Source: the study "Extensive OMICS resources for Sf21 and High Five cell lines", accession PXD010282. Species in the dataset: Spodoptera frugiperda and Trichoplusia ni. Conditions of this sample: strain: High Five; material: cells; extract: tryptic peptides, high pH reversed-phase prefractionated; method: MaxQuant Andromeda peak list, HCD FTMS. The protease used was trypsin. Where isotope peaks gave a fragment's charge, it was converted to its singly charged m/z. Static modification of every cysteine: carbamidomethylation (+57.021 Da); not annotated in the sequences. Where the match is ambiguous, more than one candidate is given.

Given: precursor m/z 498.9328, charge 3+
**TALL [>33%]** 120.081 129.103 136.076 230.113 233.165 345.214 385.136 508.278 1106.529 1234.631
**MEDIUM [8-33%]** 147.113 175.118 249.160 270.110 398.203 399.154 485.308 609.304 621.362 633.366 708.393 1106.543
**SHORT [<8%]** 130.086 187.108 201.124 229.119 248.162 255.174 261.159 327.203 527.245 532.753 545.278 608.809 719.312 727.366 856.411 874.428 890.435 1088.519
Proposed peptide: FIKPGDESLYPTK (99%)
Modifications: none | Calculated mass: 1493.7766 Da | Error: -0.0 ppm | Share of listed intensity explained: 72% | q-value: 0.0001 | From protein: RNA helicase (LOC113505071, A0A7E5WRY1) | Neutral mass: 1493.777 Da | Residues the ladder does not order: F1-I2, P4-E7
Annotated peaks: 147.113: y1, 248.162: y2, 345.214: y3, 508.278: y4, 621.362: y5, 708.393: y6, 1106.543: y10, 1234.631: y11, 261.159: b2, 874.428: b8, 129.103: y1-H2O, 130.086: y1-NH3, 327.203: y3-H2O, 1088.519: y10-H2O, 608.809: y11-H2O²⁺, 609.304: y11-NH3²⁺, 856.411: b8-H2O, 233.165: a2, 201.124: int(SL), 270.110: int(PGD), 398.203: int(KPGD), 399.154: int(PGDE), 120.081: F immonium, 136.076: Y immonium